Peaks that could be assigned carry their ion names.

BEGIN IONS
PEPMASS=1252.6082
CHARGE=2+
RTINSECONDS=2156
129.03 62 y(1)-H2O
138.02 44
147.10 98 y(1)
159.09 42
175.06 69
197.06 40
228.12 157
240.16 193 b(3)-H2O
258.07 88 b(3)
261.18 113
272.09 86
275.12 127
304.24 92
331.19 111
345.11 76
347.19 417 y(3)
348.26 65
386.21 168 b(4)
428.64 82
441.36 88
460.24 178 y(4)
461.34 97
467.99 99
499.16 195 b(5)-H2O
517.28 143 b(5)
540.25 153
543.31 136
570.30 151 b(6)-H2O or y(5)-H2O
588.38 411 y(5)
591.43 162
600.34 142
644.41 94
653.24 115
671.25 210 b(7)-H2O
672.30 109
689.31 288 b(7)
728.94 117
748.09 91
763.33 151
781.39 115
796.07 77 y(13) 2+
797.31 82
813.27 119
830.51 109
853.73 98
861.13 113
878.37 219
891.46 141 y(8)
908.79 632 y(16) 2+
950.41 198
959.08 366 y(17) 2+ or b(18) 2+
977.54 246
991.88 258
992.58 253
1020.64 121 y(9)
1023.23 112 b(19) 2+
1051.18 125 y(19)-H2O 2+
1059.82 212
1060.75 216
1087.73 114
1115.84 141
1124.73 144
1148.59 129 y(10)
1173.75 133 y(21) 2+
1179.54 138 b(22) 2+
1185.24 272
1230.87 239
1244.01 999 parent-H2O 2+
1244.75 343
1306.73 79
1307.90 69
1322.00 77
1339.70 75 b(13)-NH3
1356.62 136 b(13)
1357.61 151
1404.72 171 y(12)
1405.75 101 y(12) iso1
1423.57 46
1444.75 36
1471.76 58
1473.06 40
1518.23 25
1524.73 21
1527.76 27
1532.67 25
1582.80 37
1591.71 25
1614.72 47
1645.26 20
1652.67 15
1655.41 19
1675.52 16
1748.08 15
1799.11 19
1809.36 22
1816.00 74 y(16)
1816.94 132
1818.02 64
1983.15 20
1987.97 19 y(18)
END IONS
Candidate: ASVQMATPGAWKQQESSEQLAEK (prob. 0.99)
PTMs: none
Chemical formula: C106H170N30O38S
Calculated mass: 2503.2013 Da
Mass error: +0.2 ppm
Intensity explained: 46%
Protein: Supervillin (Svil, Q8K4L3)
Position in protein: 1030-1052
Taxon: Mus musculus

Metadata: Sample species: Mus musculus. The study examines the order of chromatin and transcription changes during X chromosome loss of activity, induced by doxycycline-driven Xist expression in female mouse embryonic stem cells. To find HDAC3 interaction partners, anti-FLAG immunoprecipitations from endogenously 3xFLAG-tagged HDAC3 cells were compared with untagged parental cells by label-free mass spectrometry, in five replicates each. The enzyme used for digestion was trypsin. MS instrument: Orbitrap Fusion | fragmentation: HCD. Expect fragment mass errors of up to 0.5 m/z.